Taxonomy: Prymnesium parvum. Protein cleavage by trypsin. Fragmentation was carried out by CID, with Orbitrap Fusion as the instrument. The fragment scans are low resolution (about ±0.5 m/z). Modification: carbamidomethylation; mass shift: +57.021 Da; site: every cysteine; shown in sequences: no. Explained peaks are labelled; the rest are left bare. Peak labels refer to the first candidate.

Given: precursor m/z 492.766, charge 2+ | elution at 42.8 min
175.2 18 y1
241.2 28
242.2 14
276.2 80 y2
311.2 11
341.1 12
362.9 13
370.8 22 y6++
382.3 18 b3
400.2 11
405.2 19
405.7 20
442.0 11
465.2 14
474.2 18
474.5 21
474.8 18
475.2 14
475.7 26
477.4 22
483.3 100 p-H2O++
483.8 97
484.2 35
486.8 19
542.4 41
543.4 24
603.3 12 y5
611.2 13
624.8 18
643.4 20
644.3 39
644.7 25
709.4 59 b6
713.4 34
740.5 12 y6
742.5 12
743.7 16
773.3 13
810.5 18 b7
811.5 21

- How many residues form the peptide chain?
  8 residues in total.

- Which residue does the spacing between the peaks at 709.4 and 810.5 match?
  It works out to 101.1, which fits threonine (T) (residue mass 101.0).

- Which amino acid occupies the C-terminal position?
  R, arginine.

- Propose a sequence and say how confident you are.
  MIHVLDTR 0.95

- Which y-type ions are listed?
  y1, y2, y5 and y6.

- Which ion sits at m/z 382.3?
  The m/z 382.3 peak is b3, meaning the first 3 residues (MIH), charge 1+.

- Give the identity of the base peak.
  Peak at m/z 483.3, assigned p-H2O++: the whole peptide after loss of water.